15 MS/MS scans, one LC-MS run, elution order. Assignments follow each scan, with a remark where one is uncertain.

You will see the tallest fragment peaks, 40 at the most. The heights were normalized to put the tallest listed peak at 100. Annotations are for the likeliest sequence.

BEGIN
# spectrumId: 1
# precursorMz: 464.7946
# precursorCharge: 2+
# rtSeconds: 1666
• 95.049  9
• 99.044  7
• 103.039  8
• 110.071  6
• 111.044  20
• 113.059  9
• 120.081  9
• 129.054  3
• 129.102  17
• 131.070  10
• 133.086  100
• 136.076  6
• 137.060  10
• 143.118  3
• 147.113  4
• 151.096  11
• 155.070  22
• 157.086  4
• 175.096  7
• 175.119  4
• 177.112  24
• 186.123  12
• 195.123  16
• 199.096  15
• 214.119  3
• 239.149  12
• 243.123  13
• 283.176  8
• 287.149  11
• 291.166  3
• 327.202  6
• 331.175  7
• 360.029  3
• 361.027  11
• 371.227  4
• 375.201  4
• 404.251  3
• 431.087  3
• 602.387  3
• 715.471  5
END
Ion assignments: y1 (147.11), y3 (291.17), y4 (404.25), y6 (602.39), y7 (715.47), b2 (214.12), b3 (327.20), y1-H2O (129.10), a2 (186.12)
Top hit: NVIVVLSGK (probable)

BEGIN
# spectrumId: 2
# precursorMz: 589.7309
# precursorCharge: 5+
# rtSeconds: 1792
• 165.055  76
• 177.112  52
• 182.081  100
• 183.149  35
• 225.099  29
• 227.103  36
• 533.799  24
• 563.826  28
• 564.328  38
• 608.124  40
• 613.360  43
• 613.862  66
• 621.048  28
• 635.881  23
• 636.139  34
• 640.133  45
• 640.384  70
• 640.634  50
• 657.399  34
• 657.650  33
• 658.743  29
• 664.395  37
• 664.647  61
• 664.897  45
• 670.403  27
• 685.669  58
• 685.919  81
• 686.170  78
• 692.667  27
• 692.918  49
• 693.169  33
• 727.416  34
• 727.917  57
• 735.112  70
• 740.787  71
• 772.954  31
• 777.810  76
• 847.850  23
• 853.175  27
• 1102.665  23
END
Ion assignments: y10 2+ (563.83), y11 2+ (613.36), y13 2+ (727.42), y10 2+ isotope (564.33), y13 2+ isotope (727.92)
Top hit: IC(+57.02)HKISINVLNAQDIVVAGRSRQPQK (uncertain)

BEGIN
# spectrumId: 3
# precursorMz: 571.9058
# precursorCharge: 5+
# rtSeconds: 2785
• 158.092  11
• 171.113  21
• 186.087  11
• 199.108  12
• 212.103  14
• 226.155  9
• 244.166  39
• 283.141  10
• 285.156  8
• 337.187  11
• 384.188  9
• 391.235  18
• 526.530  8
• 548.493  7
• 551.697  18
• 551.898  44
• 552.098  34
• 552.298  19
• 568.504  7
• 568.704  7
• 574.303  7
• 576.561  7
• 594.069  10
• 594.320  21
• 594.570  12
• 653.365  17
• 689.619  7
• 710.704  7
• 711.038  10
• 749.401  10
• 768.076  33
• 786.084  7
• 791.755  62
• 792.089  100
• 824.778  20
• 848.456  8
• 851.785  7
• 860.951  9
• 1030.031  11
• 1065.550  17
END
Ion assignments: y2 (244.17), y3 (391.24), y5 (653.37), y18 3+ (768.08), y19 3+ (791.76), y20 3+ (824.78), y21 3+ (848.46), y23 5+ (551.70), b2 (199.11), b4 (384.19), y2-H2O (226.16), a2 (171.11), a3 (285.16), p-NH3 5+ (568.50), int. PNA (283.14), y23 5+ isotope (551.90), y23 5+ 2nd isotope (552.10), y23 5+ 3rd isotope (552.30), p-NH3 5+ isotope (568.70), y19 3+ isotope (792.09)
Top hit: TPNAVAGAVSRAWWRWQHKYVFPK (probable)

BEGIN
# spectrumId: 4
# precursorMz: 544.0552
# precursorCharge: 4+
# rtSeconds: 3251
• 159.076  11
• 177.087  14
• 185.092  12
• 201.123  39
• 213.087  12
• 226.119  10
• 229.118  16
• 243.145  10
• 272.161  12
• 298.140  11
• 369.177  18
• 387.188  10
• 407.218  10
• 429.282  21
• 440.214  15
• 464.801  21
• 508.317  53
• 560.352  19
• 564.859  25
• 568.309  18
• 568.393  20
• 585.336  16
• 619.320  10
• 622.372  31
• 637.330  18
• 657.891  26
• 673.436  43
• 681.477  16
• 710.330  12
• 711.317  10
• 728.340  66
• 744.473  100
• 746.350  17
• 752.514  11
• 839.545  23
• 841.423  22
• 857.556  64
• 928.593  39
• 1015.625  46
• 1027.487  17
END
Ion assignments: y2 (177.09), y5 (560.35), y6 (673.44), y7 (744.47), y8 (857.56), y8 2+ (429.28), y9 (928.59), y9 2+ (464.80), y10 (1015.63), y10 2+ (508.32), y11 2+ (564.86), y12 2+ (622.37), y13 2+ (657.89), b6 (746.35), y2-H2O (159.08), y8-H2O (839.55), b2-H2O (213.09), b4-H2O (440.21), b5-H2O (568.31), b6-H2O (728.34), b7-H2O (841.42), b9-H2O (1027.49), int. LS (201.12), int. DL (229.12), int. NK (243.15), int. LSA (272.16), int. ADLS (387.19)
Top hit: ETLNKC(+57.02)IADLSALALRVKSA (secure)

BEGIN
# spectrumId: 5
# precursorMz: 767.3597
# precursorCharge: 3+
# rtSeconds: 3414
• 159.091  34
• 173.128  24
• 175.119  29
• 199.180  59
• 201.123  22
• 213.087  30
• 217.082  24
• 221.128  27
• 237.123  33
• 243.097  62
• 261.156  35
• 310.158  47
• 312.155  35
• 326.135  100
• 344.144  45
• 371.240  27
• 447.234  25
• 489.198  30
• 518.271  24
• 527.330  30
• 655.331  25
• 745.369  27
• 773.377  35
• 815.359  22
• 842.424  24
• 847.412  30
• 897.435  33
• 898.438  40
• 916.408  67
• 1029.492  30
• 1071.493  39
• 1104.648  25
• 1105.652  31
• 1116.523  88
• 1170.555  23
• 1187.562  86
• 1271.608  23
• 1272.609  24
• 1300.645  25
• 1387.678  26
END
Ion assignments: y2 (261.16), y3 (447.23), y4 (518.27), y5 (655.33), y6 (815.36), y7 (916.41), y8 (1029.49), y9 (1116.52), y10 (1187.56), y11 (1300.65), y12 (1387.68), y14 2+ (773.38), y16 2+ (897.44), b2 (243.10), b3 (344.14), b3-H2O (326.14), b4-H2O (489.20), int. SL-CO (173.13), int. SL (201.12), W immonium (159.09)
Top hit: (+42.01)-AETYTFGTSLASITC(+57.02)HAWNK (secure)

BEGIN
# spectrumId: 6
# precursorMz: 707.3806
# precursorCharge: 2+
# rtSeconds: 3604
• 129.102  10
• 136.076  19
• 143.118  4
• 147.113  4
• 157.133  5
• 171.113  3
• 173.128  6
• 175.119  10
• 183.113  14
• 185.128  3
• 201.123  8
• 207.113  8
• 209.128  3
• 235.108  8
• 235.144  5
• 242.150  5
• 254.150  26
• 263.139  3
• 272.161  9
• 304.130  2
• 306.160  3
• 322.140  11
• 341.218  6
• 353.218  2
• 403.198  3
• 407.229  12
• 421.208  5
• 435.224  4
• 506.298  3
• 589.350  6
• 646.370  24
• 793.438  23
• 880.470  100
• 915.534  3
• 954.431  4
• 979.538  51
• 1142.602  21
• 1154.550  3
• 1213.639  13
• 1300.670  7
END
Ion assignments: y1 (175.12), y2 (306.16), y5 (589.35), y6 (646.37), y7 (793.44), y8 (880.47), y9 (979.54), y10 (1142.60), y11 (1213.64), y12 (1300.67), b2 (201.12), b3 (272.16), b4 (435.22), b2-H2O (183.11), b3-H2O (254.15), a2 (173.13), a4 (407.23), int. GL-CO (143.12), int. GL (171.11), int. AY-CO (207.11), int. AY (235.11), int. YV-CO (235.14), int. YV (263.14), int. SAY-H2O (304.13), int. SAY (322.14), int. GGLL (341.22), int. SAYV (421.21), Y immonium (136.08)
Top hit: LSAYVSFGGLLMR (secure)

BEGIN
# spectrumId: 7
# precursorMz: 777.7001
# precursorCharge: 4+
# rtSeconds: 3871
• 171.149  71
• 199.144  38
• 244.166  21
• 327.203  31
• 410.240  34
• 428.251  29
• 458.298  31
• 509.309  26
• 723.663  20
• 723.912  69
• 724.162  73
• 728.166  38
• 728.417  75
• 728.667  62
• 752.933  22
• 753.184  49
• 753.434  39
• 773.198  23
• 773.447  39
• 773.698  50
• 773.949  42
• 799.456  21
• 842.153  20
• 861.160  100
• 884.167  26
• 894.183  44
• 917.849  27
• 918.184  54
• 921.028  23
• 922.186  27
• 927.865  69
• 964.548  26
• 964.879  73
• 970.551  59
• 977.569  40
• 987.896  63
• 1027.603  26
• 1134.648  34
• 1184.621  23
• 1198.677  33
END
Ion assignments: y4 (458.30), y16 2+ (921.03), y17 2+ (977.57), y20 2+ (1134.65), y21 2+ (1198.68), y21 3+ (799.46), y22 3+ (842.15), y23 3+ (861.16), y24 3+ (894.18), y25 3+ (927.87), y26 3+ (970.55), y26 4+ (728.17), y27 4+ (752.93), b2 (199.14), b3 (327.20), b4 (428.25), b24 3+ (884.17), b25 3+ (917.85), b27 3+ (987.90), b4-H2O (410.24), b5-H2O (509.31), a2 (171.15), p-H2O 4+ (773.20), p-NH3 4+ (773.45), y26 4+ isotope (728.42), y26 4+ 2nd isotope (728.67), y27 4+ isotope (753.18), y27 4+ 2nd isotope (753.43), p-NH3 4+ isotope (773.70), p-NH3 4+ 2nd isotope (773.95), b25 3+ isotope (918.18)
Top hit: VVQTVGKQSQVIEAVREVITLTRDTPIK (probable)

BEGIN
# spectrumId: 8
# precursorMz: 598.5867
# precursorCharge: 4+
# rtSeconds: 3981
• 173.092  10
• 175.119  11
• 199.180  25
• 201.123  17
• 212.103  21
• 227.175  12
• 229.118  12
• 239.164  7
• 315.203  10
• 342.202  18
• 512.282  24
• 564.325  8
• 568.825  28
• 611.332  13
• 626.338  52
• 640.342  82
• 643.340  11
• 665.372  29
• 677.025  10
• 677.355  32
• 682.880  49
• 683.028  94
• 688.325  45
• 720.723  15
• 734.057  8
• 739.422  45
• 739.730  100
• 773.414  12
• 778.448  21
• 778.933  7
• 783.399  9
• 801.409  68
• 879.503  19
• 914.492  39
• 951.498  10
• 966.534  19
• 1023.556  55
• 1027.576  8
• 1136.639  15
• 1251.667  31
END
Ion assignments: y1 (175.12), y4 (564.33), y5 (665.37), y6 (778.45), y7 (879.50), y8 (966.53), y9 (1023.56), y9 2+ (512.28), y10 (1136.64), y10 2+ (568.83), y11 (1251.67), y11 2+ (626.34), y12 2+ (682.88), y13 2+ (739.42), b8 (688.33), b9 (801.41), b10 (914.49), b11 (1027.58), b9-H2O (783.40), a9 (773.41), int. LI-CO (199.18), int. DL-CO (201.12), int. LI (227.18), int. DL (229.12), int. DLI (342.20)
Top hit: SAKAASGDLIIIDLGSTLTNFKR (secure)

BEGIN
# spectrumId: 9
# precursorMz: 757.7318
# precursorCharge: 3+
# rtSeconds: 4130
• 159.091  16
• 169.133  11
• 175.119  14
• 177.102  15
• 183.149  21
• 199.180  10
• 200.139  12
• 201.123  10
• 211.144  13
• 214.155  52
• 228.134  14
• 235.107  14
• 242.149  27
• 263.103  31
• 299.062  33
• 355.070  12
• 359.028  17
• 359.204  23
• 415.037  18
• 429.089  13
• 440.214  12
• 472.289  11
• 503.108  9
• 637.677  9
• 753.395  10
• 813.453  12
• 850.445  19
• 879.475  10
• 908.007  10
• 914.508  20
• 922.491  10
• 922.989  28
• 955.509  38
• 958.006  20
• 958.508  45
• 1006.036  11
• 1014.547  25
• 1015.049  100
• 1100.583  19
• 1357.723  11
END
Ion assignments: y1 (175.12), y3 (359.20), y4 (472.29), y7 (813.45), y8 (914.51), y9 (1100.58), y11 (1357.72), y14 2+ (850.45), y16 2+ (955.51), b2 (263.10), y4-NH3 2+ (228.13), a2 (235.11), int. PIND (440.21), W immonium (159.09)
Top hit: FDVPINDIEKWTNNLLPSR (secure)

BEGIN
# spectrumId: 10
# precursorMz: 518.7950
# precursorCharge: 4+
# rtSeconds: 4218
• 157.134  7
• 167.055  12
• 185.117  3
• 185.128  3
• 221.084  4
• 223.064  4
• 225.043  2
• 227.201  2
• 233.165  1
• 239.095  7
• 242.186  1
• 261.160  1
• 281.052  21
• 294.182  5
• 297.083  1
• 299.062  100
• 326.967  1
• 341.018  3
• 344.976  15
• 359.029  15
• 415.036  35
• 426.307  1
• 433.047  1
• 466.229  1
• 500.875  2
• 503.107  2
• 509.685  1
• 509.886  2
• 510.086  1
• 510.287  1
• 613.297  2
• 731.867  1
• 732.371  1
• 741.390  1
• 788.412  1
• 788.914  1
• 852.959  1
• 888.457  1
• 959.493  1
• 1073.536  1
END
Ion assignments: y2 (294.18), y4 (466.23), y5 (613.30), y6 (741.39), y7 (888.46), y8 (959.49), y9 (1073.54), y12 2+ (731.87), y13 2+ (788.41), b2 (185.13), a2 (157.13), y12 2+ isotope (732.37), y13 2+ isotope (788.91)
Top hit: ALALKLFEINAFKFGDFK (probable)

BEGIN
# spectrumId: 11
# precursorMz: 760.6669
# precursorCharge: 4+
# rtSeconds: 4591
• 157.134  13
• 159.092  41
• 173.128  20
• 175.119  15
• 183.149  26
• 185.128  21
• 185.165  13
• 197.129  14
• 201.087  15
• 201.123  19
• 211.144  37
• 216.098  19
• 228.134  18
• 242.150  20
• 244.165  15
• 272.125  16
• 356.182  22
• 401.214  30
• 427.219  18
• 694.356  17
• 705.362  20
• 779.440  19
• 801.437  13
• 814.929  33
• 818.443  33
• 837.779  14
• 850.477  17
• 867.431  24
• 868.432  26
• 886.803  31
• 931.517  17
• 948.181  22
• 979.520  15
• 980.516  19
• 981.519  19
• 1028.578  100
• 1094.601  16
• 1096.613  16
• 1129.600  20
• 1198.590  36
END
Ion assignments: y6 (705.36), y7 (818.44), y8 (931.52), y9 (1028.58), b12 2+ (694.36), b15 2+ (814.93), y7-NH3 2+ (401.21), y22-NH3 2+ (1129.60), int. LAG (242.15)
Top hit: MKMVKFFSLSTSLAGLAAQPILLEQGMK (uncertain)

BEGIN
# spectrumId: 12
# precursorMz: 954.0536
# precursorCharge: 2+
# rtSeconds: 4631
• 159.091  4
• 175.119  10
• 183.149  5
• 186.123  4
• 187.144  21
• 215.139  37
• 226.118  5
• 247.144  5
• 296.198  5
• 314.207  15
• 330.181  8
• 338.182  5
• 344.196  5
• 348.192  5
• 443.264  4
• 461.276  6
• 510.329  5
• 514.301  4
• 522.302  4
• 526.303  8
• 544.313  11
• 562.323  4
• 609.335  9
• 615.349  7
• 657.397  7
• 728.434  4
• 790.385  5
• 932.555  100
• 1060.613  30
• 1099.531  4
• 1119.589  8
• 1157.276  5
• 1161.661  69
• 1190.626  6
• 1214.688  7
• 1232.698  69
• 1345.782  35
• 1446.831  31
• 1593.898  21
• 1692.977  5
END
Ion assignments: y1 (175.12), y2 (338.18), y4 (522.30), y5 (609.34), y8 (932.56), y9 (1060.61), y10 (1161.66), y11 (1232.70), y12 (1345.78), y13 (1446.83), y14 (1593.90), y15 (1692.98), b2 (215.14), b3 (314.21), b4 (461.28), b5 (562.32), y11-H2O (1214.69), b3-H2O (296.20), b4-H2O (443.26), b5-H2O (544.31), b6-H2O (657.40), b7-H2O (728.43), a2 (187.14), int. QP (226.12), int. VF (247.14), int. VFT-H2O (330.18), int. VFT (348.19)
Top hit: TIVFTLATQPILSLAYR (secure)

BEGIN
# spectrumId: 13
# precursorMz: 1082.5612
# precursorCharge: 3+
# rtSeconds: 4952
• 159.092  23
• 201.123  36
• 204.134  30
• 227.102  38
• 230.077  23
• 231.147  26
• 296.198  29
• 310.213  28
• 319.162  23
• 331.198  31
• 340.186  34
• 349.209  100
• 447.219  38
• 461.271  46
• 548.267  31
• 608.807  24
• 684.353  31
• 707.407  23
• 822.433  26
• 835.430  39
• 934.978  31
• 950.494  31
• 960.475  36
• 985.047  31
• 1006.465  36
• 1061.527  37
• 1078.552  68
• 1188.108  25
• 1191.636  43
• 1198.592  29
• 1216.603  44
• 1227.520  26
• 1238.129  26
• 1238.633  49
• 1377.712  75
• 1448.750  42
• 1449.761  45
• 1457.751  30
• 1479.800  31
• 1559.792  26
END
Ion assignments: y4 (461.27), y6 (707.41), y7 (822.43), y8 (950.49), y9 (1078.55), y10 (1191.64), y11 (1377.71), y12 (1448.75), b3 (310.21), y9-NH3 (1061.53), y13-NH3 (1559.79), int. PVV (296.20), W immonium (159.09), y12 isotope (1449.76)
Top hit: IPVVC(+57.02)QSSSIGSLGANVQAWIQQDFVNSLK (probable)

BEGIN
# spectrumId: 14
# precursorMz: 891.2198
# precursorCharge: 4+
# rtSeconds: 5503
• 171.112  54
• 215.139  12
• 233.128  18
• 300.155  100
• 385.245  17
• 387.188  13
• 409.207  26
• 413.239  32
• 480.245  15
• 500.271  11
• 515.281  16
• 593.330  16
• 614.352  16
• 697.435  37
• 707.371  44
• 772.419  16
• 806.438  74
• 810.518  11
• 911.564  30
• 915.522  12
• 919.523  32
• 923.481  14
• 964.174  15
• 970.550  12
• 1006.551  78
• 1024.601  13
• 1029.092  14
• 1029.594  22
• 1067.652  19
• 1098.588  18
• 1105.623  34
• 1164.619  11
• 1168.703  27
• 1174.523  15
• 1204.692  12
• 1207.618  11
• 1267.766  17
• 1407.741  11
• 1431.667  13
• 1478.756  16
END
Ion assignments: y3 (409.21), y4 (480.25), y5 (593.33), y6 (707.37), y7 (806.44), y8 (919.52), y9 (1006.55), y10 (1105.62), y11 (1204.69), b2 (171.11), b3 (300.16), b4 (413.24), y20-H2O 2+ (1029.09), a4 (385.25), int. ETGV (387.19), y20-H2O 2+ isotope (1029.59)
Top hit: AVEIPYPEGETSDVVSAVKETGVVVSLVNLAFDK (probable)
Probably mixed in: ILDNHSVNLISSIVTGVTIPLLAQR, 3+, precursor 891.85. Ions: y6 (697.44), y7 (810.52), y8 (911.56), y10 (1067.65), y11 (1168.70), y12 (1267.77)

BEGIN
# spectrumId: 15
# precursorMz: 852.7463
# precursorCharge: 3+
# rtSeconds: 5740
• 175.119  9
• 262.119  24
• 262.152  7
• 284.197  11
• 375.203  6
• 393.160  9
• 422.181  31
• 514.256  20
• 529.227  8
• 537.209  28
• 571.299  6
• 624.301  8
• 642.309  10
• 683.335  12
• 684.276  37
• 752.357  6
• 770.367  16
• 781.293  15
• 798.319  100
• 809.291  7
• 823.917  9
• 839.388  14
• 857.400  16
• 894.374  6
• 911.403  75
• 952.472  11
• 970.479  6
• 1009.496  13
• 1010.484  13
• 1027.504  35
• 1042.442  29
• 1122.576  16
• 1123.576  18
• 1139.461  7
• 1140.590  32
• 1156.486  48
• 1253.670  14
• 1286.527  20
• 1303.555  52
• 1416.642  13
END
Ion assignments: y1 (175.12), y2 (262.15), y3 (422.18), y4 (537.21), y5 (684.28), y6 (798.32), y7 (911.40), y8 (1042.44), y9 (1156.49), y10 (1303.56), y11 (1416.64), b5 (529.23), b6 (642.31), b7 (770.37), b8 (857.40), b9 (970.48), b10 (1027.50), b11 (1140.59), b12 (1253.67), y6-NH3 (781.29), y7-NH3 (894.37), y9-NH3 (1139.46), y10-NH3 (1286.53), b6-H2O (624.30), b7-H2O (752.36), b8-H2O (839.39), b9-H2O (952.47), b10-H2O (1009.50), b10-NH3 (1010.48), b11-H2O (1122.58), int. FN (262.12), int. IGL (284.20), int. IFN (375.20), int. FNM (393.16), int. PENTLQ (683.34), b11-H2O isotope (1123.58)
Top hit: SPENTLQSIGLIFNMLNFDC(+57.02)SR (secure)

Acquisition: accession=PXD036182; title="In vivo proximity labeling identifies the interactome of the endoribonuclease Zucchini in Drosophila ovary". Species of origin: Drosophila melanogaster. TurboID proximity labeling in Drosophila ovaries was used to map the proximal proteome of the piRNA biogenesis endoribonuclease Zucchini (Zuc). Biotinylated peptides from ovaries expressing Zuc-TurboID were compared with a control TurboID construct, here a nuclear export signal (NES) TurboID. The sample: material: ovary; genotype: transgenic Zucchini-TurboID; treatment: bait: Zucchini-TurboID; extract: streptavidin-enriched biotinylated peptides. The proteins were cleaved with trypsin. The instrument was Orbitrap Eclipse, and the fragmentation method was HCD.